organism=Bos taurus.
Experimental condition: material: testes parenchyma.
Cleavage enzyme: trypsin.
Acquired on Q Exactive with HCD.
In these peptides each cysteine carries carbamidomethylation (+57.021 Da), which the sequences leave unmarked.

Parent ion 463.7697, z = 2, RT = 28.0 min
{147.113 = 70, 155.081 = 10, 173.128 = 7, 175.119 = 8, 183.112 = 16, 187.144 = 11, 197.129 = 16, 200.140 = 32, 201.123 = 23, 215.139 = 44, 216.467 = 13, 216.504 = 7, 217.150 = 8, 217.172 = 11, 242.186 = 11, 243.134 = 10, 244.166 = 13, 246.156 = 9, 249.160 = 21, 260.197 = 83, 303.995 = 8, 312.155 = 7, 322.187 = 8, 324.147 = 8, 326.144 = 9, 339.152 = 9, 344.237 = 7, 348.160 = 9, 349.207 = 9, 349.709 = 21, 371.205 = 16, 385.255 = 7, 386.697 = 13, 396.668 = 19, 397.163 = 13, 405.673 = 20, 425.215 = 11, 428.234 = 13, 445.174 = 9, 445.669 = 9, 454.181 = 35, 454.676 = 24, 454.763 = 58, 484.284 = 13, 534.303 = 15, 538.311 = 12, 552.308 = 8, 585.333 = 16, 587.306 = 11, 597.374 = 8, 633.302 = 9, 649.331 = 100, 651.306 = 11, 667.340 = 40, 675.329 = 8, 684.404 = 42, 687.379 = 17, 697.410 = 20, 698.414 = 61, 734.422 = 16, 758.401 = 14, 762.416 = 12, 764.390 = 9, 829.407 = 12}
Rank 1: EVTLIHSK [confident]
Formula: C41H71N11O13
Calculated monoisotopic mass: 925.5233 Da
Share of listed intensity explained: 24%
Bonds covered: 5 of 7
Taxon: Bos taurus
Measured neutral mass: 925.525 Da
Residues whose order the peaks leave open: E1-V2, H6-S7
Ions assigned: 147.113: y1 | 201.123: a2 | 312.155: b3-H2O | 349.709: y6(2+) | 371.205: y3 | 454.763: prec-H2O(2+) | 484.284: y4 | 597.374: y5 | 698.414: y6 | 762.416: b7-H2O